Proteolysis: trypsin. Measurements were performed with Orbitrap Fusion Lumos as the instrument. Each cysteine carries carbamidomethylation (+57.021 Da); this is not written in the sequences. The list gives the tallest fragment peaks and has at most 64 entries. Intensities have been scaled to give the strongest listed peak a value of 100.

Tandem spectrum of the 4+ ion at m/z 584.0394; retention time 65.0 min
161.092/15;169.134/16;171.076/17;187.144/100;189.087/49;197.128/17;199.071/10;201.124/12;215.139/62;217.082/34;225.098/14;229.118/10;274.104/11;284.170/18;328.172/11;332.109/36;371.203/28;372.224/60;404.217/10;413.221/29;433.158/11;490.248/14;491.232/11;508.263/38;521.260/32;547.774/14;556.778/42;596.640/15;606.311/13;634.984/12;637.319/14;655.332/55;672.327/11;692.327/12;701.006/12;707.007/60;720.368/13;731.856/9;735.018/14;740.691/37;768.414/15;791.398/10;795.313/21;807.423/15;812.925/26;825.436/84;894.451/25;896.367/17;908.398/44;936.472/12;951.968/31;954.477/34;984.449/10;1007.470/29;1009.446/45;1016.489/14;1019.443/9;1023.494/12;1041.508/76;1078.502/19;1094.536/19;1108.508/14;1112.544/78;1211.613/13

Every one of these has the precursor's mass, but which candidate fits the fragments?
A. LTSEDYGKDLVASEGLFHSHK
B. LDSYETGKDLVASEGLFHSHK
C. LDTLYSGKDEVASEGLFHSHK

Answer: A

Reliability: secure, 99%
Identified fragments:
284.170	y2+
371.203	y3+
508.263	y4+
655.332	y5+
328.172	y5++
768.414	y6+
825.436	y7+
413.221	y7++
954.477	y8+
1041.508	y9+
521.260	y9++
1112.544	y10+
556.778	y10++
1211.613	y11+
606.311	y11++
720.368	y13++
812.925	y15++
894.451	y16++
596.640	y16+++
951.968	y17++
634.984	y17+++
1016.489	y18++
707.007	y19+++
740.691	y20+++
215.139	b2+
1009.446	b9+
490.248	y4-H2O+
491.232	y4-NH3+
637.319	y5-H2O+
807.423	y7-H2O+
404.217	y7-H2O++
936.472	y8-H2O+
1023.494	y9-H2O+
1094.536	y10-H2O+
547.774	y10-H2O++
197.128	b2-H2O+
187.144	a2+
161.092	internal-TS-CO
171.076	internal-TS-H2O
189.087	internal-TS
199.071	internal-SE-H2O
201.124	internal-DL-CO
217.082	internal-SE
225.098	internal-HS
229.118	internal-DL
274.104	internal-SEG
332.109	internal-SED
433.158	internal-TSED